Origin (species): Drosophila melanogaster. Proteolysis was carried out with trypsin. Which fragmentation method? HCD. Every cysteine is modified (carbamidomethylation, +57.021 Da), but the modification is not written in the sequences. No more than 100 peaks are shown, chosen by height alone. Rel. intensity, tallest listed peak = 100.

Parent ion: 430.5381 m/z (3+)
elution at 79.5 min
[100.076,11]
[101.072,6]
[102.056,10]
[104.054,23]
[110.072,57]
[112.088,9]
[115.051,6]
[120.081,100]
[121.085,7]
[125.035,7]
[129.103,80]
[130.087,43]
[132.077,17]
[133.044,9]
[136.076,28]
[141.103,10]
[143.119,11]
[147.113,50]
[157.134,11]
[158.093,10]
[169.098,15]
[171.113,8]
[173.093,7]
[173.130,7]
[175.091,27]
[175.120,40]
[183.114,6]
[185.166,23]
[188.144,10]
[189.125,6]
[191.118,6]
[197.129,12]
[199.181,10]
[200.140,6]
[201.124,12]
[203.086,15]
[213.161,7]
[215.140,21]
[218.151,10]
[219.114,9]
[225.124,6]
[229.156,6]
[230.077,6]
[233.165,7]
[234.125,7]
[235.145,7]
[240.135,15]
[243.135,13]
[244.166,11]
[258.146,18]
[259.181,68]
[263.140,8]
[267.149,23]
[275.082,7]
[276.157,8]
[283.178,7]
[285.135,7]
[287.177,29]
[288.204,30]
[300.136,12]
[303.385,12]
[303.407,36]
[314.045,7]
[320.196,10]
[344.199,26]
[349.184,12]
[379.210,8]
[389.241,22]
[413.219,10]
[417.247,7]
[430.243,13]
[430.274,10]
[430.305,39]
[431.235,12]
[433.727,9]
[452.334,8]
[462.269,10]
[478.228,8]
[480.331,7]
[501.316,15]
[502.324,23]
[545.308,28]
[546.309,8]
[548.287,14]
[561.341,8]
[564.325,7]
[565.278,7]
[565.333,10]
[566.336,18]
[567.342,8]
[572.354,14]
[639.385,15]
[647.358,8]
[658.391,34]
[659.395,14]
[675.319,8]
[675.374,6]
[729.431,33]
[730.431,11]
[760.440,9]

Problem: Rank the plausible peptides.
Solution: NCDNFHILEK
ID confidence: 0.99

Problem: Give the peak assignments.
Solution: imm. E 102.056, imm. H 110.072, imm. F 120.081, imm. F M+1 121.085, y1-H2O 129.103, y1-NH3 130.087, imm. C(cam) 133.044, y1 147.113, y2-H2O 258.146, b2 275.082, y2 276.157, y5++ 320.196, y3 389.241, y4 502.324, y5 639.385

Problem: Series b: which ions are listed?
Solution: b2.

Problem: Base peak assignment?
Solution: That's imm. F at m/z 120.081, in other words the immonium ion of phenylalanine.

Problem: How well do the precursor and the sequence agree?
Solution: The error is +4.2 ppm relative to the theoretical m/z of 430.5363.